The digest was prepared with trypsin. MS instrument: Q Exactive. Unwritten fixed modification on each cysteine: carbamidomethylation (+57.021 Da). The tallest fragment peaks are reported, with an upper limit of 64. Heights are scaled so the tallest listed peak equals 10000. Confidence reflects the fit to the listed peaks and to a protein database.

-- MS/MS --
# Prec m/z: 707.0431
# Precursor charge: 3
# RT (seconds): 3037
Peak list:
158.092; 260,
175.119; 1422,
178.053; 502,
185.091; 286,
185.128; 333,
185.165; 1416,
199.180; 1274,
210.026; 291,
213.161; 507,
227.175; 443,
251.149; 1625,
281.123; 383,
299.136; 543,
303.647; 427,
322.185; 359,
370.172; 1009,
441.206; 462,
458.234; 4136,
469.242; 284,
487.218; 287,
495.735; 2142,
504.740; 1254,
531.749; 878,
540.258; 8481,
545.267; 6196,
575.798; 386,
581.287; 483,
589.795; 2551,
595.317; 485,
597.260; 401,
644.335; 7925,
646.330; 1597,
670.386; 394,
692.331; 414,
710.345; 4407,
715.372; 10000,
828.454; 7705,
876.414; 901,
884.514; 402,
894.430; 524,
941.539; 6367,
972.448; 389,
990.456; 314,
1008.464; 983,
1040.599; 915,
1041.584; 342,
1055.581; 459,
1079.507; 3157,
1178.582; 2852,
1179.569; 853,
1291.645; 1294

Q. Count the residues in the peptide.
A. Residues: 21.

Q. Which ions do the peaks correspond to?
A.
* 175.119 = y1 +R
* 458.234 = y4 +PGE
* 545.267 = y5 +S
* 644.335 = y6 +V
* 715.372 = y7 +A
* 828.454 = y8 +I
* 941.539 = y9 +L
* 1040.599 = y10 +V
* 251.149 = b2 +LH
* 322.185 = b3 +A
* 595.317 = b6 +TTA
* 710.345 = b7 +D
* 894.430 = b9 +PS
* 1008.464 = b10 +N
* 504.740 = b10²⁺
* 1079.507 = b11 +A
* 540.258 = b11²⁺
* 1178.582 = b12 +V
* 589.795 = b12²⁺
* 646.330 = b13²⁺ +L
* 158.092 = y1-NH3
* 441.206 = y4-NH3
* 692.331 = b7-H2O
* 876.414 = b9-H2O
* 990.456 = b10-H2O
* 495.735 = b10-H2O²⁺
* 531.749 = b11-NH3²⁺
* 185.091 = int(PS)
* 185.128 = int(IA)
* 185.165 = int(VL-CO)
* 199.180 = int(LI-CO)
* 213.161 = int(VL)
* 227.175 = int(LI)
* 281.123 = int(PSN-H2O)
* 299.136 = int(PSN)
* 370.172 = int(PSNA)
* 469.242 = int(PSNAV)

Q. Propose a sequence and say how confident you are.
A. LHATTADPSNAVLIAVSPGER, probability 0.99